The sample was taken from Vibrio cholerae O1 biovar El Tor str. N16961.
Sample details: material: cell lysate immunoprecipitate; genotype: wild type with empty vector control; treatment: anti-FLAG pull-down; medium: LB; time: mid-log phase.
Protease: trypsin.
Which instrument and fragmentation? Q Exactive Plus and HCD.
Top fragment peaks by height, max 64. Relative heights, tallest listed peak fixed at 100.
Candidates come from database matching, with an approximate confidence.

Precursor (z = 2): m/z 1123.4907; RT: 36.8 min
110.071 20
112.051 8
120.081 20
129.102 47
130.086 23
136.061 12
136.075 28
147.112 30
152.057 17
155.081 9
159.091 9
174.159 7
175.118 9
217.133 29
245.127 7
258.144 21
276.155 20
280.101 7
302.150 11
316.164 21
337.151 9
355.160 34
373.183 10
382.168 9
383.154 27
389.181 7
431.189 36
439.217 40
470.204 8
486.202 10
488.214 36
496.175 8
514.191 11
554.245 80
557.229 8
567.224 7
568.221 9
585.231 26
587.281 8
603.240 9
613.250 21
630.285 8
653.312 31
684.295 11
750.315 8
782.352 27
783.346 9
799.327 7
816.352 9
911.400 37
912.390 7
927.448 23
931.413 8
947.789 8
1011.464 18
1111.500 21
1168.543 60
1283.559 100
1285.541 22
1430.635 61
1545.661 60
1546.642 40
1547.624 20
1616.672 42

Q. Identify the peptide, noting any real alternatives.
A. VNDGPFADFN[Deamidated]GTVEEVDYEK
Probability correct: 0.99

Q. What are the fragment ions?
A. 1283.559 -> y11; 554.245 -> y4; 1430.635 -> y12; 1168.543 -> y10; 1545.661 -> y13; 129.102 -> y1-H2O; 1616.672 -> y14; 439.217 -> y3; 911.400 -> y7; 431.189 -> int. PFAD; 653.312 -> y5; 147.112 -> y1; 217.133 -> int. PF-CO; 136.075 -> imm(Y); 782.352 -> y6; 130.086 -> y1-NH3; 1111.500 -> y9; 258.144 -> y2-H2O; 613.250 -> b6-NH3; 316.164 -> int. PFA; 276.155 -> y2; 120.081 -> imm(F); 684.295 -> b7-NH3; 302.150 -> int. GPF; 373.183 -> int. GPFA; 816.352 -> b8; 155.081 -> int. GP; 630.285 -> b6; 799.327 -> b8-NH3; 245.127 -> int. PF